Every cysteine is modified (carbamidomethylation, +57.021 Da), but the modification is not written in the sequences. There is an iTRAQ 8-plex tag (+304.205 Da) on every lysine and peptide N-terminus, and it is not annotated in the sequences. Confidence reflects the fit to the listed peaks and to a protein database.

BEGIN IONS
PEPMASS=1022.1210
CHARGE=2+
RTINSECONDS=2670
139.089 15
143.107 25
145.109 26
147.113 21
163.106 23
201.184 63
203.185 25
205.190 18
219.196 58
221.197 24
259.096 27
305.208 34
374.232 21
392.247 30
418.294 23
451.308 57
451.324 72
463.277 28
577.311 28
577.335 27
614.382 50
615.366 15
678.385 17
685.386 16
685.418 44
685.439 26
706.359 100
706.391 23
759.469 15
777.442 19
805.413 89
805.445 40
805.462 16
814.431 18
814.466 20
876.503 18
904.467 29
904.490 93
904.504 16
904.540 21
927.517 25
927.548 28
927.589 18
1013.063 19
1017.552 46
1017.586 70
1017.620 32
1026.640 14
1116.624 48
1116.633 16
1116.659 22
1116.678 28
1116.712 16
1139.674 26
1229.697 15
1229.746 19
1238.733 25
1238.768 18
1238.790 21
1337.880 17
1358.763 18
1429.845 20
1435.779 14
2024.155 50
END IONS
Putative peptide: SANEVVLVIEAYK
Posterior probability: 99%
Competing matches: nothing close
Elemental formula: C79[13C]14H155N21[15N]2O27 | Precursor mass error: +19.6 ppm | Bond coverage: 12 of 12 | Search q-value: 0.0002 | Neutral mass: 2042.227 Da | Residues whose order the peaks leave open: none
Annotation: 451.324 = y1 | 614.382 = y2 | 685.418 = y3 | 814.466 = y4 | 927.548 = y5 | 1238.768 = y8 | 392.247 = b1 | 463.277 = b2 | 577.335 = b3 | 706.359 = b4 | 805.445 = b5 | 904.504 = b6 | 1017.586 = b7 | 1116.659 = b8 | 1229.746 = b9 | 1358.763 = b10 | 1429.845 = b11 | 777.442 = a5

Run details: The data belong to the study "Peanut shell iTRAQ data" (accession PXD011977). The biological material was derived from Arachis hypogaea. Experimental condition: run type: fraction series; material: shell; extract: high-pH reversed-phase peptide fraction; itraq channels: mixed treatment conditions. Enzyme: trypsin. Instrument | TripleTOF 5600.